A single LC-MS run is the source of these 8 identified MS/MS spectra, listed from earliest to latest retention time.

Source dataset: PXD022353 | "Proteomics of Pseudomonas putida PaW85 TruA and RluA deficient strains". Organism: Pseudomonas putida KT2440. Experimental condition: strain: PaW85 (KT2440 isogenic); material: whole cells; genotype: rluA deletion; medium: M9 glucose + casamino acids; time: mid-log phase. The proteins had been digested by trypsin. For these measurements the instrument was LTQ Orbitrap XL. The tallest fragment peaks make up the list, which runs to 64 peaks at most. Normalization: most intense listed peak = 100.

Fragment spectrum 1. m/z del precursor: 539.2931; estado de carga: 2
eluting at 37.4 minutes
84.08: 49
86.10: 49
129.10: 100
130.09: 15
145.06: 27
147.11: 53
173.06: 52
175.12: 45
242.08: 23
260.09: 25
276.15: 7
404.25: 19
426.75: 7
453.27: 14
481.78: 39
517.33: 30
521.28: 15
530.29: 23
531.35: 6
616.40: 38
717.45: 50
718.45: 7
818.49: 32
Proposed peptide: DGSTTVLKEK - 99%
Modified residues: none
Molecular formula: C45H80N12O18
Calculated monoisotopic mass: 1076.5714 Da
Bonds covered: 9 of 9
Source protein: Isocitrate dehydrogenase [NADP] (idh, Q88FS1)
Interpreted peaks:
* 84.08 = immonium K-NH3
* 86.10 = immonium L/I
* 129.10 = y(1)-H2O
* 130.09 = y(1)-NH3
* 145.06 = a(2)
* 147.11 = y(1)
* 173.06 = b(2)
* 242.08 = b(3)-H2O
* 260.09 = b(3)
* 276.15 = y(2)
* 404.25 = y(3)
* 453.27 = y(8)²⁺
* 481.78 = y(9)²⁺
* 517.33 = y(4)
* 530.29 = parent-H2O²⁺
* 616.40 = y(5)
* 717.45 = y(6)
* 818.49 = y(7)

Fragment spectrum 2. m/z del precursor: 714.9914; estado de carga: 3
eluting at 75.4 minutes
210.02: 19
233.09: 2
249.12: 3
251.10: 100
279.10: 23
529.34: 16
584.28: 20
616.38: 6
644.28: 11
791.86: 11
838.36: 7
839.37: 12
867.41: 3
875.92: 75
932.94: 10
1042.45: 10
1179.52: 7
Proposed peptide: DYNPAFQKHWEAEHNEK - 90%
Modified residues: none
Molecular formula: C96H131N27O30
Calculated monoisotopic mass: 2141.9555 Da
Bonds covered: 5 of 16
Source protein: Sulfate ABC transporter (sbp-I, Q88EZ5)
Interpreted peaks:
* 251.10 = a(2)
* 279.10 = b(2)
* 584.28 = y(14)³⁺
* 791.86 = y(12)²⁺
* 838.36 = y(7)-H2O
* 867.41 = y(14)-NH3²⁺
* 875.92 = y(14)²⁺
* 932.94 = y(15)²⁺
* 1042.45 = y(8)
* 1179.52 = y(9)

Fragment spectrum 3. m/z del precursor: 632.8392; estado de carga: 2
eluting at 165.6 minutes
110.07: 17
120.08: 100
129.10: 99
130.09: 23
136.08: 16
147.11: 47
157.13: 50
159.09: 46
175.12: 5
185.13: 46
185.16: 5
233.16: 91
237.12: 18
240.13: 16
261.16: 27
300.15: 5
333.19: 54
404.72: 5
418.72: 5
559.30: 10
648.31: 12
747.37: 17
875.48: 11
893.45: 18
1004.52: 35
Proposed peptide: FLEKVWEWK - 99%
Modified residues: none
Molecular formula: C64H89N13O14
Calculated monoisotopic mass: 1263.6652 Da
Bonds covered: 7 of 8
Source protein: Valine--tRNA ligase (valS, Q88P76)
Interpreted peaks:
* 120.08 = immonium F
* 129.10 = y(1)-H2O
* 130.09 = y(1)-NH3
* 147.11 = y(1)
* 159.09 = immonium W
* 233.16 = a(2)
* 261.16 = b(2)
* 333.19 = y(2)
* 559.30 = y(8)²⁺
* 648.31 = y(4)
* 747.37 = y(5)
* 875.48 = y(6)
* 1004.52 = y(7)

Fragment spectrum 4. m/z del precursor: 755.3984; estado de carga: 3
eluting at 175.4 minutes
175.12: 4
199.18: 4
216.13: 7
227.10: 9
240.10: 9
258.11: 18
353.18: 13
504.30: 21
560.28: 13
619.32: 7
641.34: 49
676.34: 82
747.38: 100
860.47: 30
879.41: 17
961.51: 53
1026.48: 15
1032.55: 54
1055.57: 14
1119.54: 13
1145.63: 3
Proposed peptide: VSKYQQEQQIATLAGDVVMR - 90%
Modified residues: none
Molecular formula: C97H162N28O32S
Calculated monoisotopic mass: 2263.1631 Da
Bonds covered: 9 of 19
Source protein: LPS-assembly protein LptD (lptD, A0A140FVZ0)
Interpreted peaks:
* 175.12 = y(1)
* 216.13 = internal-SK
* 240.10 = internal-QE-H2O
* 258.11 = internal-QE
* 504.30 = y(4)
* 560.28 = b(9)²⁺
* 619.32 = y(5)
* 676.34 = y(6)
* 747.38 = y(7)
* 860.47 = y(8)
* 961.51 = y(9)
* 1032.55 = y(10)
* 1119.54 = b(9)
* 1145.63 = y(11)

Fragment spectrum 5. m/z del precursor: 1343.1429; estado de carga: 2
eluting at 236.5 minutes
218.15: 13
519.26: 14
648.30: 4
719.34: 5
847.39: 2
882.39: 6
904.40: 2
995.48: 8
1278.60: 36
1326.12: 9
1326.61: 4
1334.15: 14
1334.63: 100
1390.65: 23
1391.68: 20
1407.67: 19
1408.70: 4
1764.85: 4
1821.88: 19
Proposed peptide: QALNWNHGPFEIPADIYAEWDAK - 90%
Modified residues: none
Molecular formula: C125H173N31O36
Calculated monoisotopic mass: 2684.2660 Da
Bonds covered: 10 of 22
Source protein: Transketolase (tktA, Q88D62)
Interpreted peaks:
* 218.15 = y(2)
* 519.26 = y(4)
* 648.30 = y(5)
* 719.34 = y(6)
* 847.39 = b(7)-NH3
* 882.39 = y(7)
* 904.40 = b(8)-NH3
* 995.48 = y(8)
* 1278.60 = y(11)
* 1334.15 = parent-H2O²⁺
* 1334.63 = parent-NH3²⁺
* 1390.65 = b(12)-NH3
* 1391.68 = y(12)
* 1407.67 = b(12)
* 1764.85 = y(15)
* 1821.88 = y(16)

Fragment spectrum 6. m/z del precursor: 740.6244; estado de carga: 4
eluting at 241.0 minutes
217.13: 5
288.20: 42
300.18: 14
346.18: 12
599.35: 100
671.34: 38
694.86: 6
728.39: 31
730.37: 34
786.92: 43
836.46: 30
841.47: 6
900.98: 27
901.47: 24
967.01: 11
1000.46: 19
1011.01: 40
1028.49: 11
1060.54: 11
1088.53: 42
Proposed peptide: PFTPDLIDEMEVLALFKHDSSQEGIK - 90%
Modified residues: none
Molecular formula: C133H207N31O43S
Calculated monoisotopic mass: 2958.4685 Da
Bonds covered: 10 of 25
Source protein: TIGR02647 family protein (PP_0181, Q88RE9)
Interpreted peaks:
* 217.13 = a(2)
* 346.18 = b(3)
* 671.34 = b(6)
* 694.86 = y(12)²⁺
* 730.37 = y(13)²⁺
* 786.92 = y(14)²⁺
* 836.46 = y(15)²⁺
* 900.98 = y(16)²⁺
* 1000.46 = y(9)
* 1028.49 = b(9)
* 1088.53 = y(19)²⁺

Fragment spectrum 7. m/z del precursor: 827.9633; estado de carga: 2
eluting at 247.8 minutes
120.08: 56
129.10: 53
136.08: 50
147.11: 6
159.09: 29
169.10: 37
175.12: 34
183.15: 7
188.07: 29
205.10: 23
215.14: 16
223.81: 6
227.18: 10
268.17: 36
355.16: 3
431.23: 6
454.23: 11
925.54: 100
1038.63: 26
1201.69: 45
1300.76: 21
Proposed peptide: GEPAVYLPLAQLLDR - 90%
Modified residues: none
Molecular formula: C76H123N19O22
Calculated monoisotopic mass: 1653.9090 Da
Bonds covered: 5 of 14
Source protein: Regulator of DnaA that prevents premature reinitiation of DNA replication (hda, Q88MA6)
Interpreted peaks:
* 136.08 = immonium Y
* 169.10 = internal-PA
* 175.12 = y(1)
* 227.18 = internal-LL
* 268.17 = internal-PAV
* 355.16 = b(4)
* 431.23 = internal-PAVY
* 454.23 = b(5)
* 925.54 = y(8)
* 1038.63 = y(9)
* 1201.69 = y(10)
* 1300.76 = y(11)

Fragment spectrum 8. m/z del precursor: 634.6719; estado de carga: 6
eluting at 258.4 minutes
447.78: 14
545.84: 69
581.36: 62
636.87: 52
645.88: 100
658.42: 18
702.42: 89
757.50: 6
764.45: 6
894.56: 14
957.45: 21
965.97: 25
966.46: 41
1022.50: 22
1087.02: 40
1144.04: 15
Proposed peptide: LSMVFQHFNLWSHMTALENIIEAPVHVLGVNKK - 90%
Modified residues: none
Molecular formula: C175H272N46O45S2
Calculated monoisotopic mass: 3801.9851 Da
Bonds covered: 11 of 32
Source protein: Histidine lysine / arginine / ornithine ABC transporter-ATP binding subunit (hisP, Q88EI0)
Interpreted peaks:
* 447.78 = y(8)²⁺
* 545.84 = y(10)²⁺
* 581.36 = y(11)²⁺
* 636.87 = y(12)-H2O²⁺
* 645.88 = y(12)²⁺
* 658.42 = y(6)
* 702.42 = y(13)²⁺
* 757.50 = y(7)
* 894.56 = y(8)
* 957.45 = b(16)-NH3²⁺
* 965.97 = b(16)²⁺
* 966.46 = b(16)²⁺ isotope
* 1022.50 = b(17)²⁺
* 1087.02 = b(18)²⁺
* 1144.04 = b(19)²⁺